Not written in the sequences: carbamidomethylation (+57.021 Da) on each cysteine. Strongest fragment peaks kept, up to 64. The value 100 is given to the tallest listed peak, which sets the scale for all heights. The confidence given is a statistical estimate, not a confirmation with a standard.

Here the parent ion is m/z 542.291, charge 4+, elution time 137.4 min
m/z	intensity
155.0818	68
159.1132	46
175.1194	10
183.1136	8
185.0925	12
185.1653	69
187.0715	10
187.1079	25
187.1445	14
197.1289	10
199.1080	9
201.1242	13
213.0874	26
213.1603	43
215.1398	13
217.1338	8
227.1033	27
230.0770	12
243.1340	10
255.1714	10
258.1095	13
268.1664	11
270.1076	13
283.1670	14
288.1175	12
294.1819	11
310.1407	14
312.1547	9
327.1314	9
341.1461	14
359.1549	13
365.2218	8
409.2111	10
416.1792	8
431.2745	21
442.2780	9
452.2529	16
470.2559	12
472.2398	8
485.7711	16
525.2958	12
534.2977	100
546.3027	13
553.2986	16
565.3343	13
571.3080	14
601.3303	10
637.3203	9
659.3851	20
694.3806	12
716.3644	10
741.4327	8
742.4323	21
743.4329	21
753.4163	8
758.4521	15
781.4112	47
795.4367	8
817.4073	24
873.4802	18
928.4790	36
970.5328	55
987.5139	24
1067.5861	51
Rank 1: VLAGETLSVNDPPDVLDRQK (confidence 99%)
Formula: C93H156N26O33; Calculated mass: 2165.1328 Da; Backbone bonds with an ion: 9 of 19; Organism: Homo sapiens; Neutral mass: 2165.135 Da; Order not fixed by the main ion series: V1-L2, A3-T6, L7-D11, R18-K20
Fragment matches: y3 = 431.2745; y4 = 546.3027; y5 = 659.3851; y6 = 758.4521; y7 = 873.4802; y8 = 970.5328; y8++ = 485.7711; y9 = 1067.5861; y9++ = 534.2977; b2 = 213.1603; b6 = 571.3080; y6-NH3 = 741.4327; y9-H2O++ = 525.2958; b5-H2O = 452.2529; b6-H2O = 553.2986; b8-H2O = 753.4163; a2 = 185.1653; int SV-CO = 159.1132; int LS-H2O = 183.1136; int DP-CO = 185.0925; int GE = 187.0715; int SV = 187.1079; int TL-CO = 187.1445; int TL-H2O = 197.1289; int LS = 201.1242; int DP = 213.0874; int TL = 215.1398; int ND = 230.0770; int AGE = 258.1095; int GET-H2O = 270.1076; int GET = 288.1175; int DPP = 310.1407; int PDV = 312.1547; int NDP = 327.1314; int AGET = 359.1549; int PPDV = 409.2111; int SVND = 416.1792; int PPDVLD = 637.3203
Apparently also in the isolation window: GPFSEISAFK (2+, m/z 541.78): b2 = 155.0818; y2 = 294.1819; y3 = 365.2218; y5 = 565.3343; y6 = 694.3806; y7 = 781.4112; y8 = 928.4790

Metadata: Origin (species): Homo sapiens. Recorded for this sample: material: cell line; strain: CAOV3. The protein sample was treated with trypsin for digestion. Ion dissociation was performed by HCD.